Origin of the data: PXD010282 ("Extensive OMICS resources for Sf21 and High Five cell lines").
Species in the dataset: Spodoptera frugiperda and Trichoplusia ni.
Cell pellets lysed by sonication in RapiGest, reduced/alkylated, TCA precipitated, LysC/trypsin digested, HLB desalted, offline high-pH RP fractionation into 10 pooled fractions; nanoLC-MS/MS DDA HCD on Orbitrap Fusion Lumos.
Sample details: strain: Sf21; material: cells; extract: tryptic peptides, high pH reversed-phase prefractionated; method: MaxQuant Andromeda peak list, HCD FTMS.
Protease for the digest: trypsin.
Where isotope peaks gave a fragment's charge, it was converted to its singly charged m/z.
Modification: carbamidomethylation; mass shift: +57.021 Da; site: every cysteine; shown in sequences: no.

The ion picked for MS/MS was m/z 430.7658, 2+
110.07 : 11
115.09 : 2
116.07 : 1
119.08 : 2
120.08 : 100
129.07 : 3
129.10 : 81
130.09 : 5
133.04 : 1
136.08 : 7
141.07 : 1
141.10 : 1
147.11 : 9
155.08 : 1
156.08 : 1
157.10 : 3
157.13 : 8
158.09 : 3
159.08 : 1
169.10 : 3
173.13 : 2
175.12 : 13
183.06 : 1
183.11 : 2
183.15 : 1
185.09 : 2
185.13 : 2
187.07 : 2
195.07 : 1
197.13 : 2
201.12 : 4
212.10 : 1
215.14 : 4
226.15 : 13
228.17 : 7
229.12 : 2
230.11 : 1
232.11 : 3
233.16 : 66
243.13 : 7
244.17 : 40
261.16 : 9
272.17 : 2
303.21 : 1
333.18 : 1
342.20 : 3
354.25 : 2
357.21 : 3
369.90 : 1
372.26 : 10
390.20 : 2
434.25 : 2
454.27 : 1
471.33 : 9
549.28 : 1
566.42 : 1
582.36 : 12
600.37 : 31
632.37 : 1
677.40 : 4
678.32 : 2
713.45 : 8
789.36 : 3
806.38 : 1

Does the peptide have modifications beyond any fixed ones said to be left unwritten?
No, nothing to report.

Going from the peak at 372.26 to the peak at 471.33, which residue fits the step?
The separation is 99.07, consistent with valine (V) at residue mass 99.07.

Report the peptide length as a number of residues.
Length: 7 residues.

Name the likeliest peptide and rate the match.
  FLEVKPK, probability 90%
  FIEVKPK, probability 10%

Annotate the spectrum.
- 120.08: imm F
- 129.10: y1-H2O
- 130.09: y1-NH3
- 147.11: y1
- 201.12: internal EV-CO
- 215.14: internal LE-CO
- 226.15: y2-H2O
- 228.17: internal VK
- 229.12: internal EV
- 233.16: a2
- 243.13: internal LE
- 244.17: y2
- 261.16: b2
- 342.20: internal LEV
- 354.25: y3-H2O
- 357.21: internal EVK
- 372.26: y3
- 390.20: b3
- 454.27: internal EVKP
- 471.33: y4
- 582.36: y5-H2O
- 600.37: y5
- 713.45: y6

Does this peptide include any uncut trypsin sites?
Missed cleavages: none.